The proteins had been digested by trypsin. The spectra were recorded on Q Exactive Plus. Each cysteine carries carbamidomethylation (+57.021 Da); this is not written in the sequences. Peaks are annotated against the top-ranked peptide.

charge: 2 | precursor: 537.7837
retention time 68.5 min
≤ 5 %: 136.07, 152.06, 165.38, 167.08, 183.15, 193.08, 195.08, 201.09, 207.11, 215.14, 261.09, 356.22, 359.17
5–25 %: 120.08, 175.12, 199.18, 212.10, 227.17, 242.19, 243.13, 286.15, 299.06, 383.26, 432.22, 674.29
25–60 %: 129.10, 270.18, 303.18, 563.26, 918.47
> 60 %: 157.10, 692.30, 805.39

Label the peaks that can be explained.
m/z 175.12: y1 +R
m/z 303.18: y2 +Q
m/z 432.22: y3 +E
m/z 563.26: y4 +M
m/z 692.30: y5 +E
m/z 805.39: y6 +I
m/z 918.47: y7 +L
m/z 157.10: b1 +[Carbamyl]-L
m/z 270.18: b2 +L
m/z 383.26: b3 +I
m/z 286.15: y2-NH3
m/z 674.29: y5-H2O
m/z 129.10: a1
m/z 242.19: a2
m/z 199.18: int LI-CO
m/z 215.14: int IE-CO
m/z 227.17: int LI
m/z 243.13: int IE
m/z 261.09: int EM
m/z 356.22: int LIE

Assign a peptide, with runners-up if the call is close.
* [Carbamyl]-LLIEMEQR (probable)

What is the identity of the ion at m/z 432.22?
m/z 432.22 is due to y3, that is, the last 3 residues (EQR), charge 1+.

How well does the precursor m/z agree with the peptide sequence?
That is an error of -1.0 ppm, since the calculated m/z is 537.7842.

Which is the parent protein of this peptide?
Creatine kinase B-type (CKB, P12277), residues 359 to 366.